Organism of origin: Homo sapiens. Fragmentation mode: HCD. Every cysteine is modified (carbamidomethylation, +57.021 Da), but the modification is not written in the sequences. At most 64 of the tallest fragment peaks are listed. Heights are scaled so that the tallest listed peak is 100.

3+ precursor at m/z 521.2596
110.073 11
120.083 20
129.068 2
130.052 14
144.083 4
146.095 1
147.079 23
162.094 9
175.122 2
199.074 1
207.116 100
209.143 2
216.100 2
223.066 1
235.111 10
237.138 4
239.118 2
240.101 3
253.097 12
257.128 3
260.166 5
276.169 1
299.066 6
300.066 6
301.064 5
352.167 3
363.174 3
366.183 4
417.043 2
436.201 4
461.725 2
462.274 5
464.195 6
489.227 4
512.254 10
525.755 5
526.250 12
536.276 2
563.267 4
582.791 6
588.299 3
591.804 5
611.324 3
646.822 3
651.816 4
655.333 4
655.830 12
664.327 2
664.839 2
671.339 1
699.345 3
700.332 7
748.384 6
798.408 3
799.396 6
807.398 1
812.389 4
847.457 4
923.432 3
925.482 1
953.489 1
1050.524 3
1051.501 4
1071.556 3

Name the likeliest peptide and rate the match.
SFQQSHVHVHDLQ [almost certain, 99%]

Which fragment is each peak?
207.116 a2+, 147.079 y1+, 120.083 F immonium, 130.052 y1-NH3+, 253.097 int. HD, 655.830 y11-NH3++, 110.073 H immonium, 512.254 y4+, 235.111 b2+, 748.384 y6+, 260.166 y2+, 489.227 int. HVHD, 366.183 y6-NH3++, 651.816 b11++, 847.457 y7+, 655.333 y11-H2O++, 237.138 int. HV, 352.167 int. VHD, 611.324 y5+, 1050.524 b9+, 699.345 b12-H2O++, 363.174 b3+, 1071.556 y9+, 257.128 int. QQ, 216.100 int. QS, 536.276 y9++, 129.068 y1-H2O+, 209.143 int. HV-CO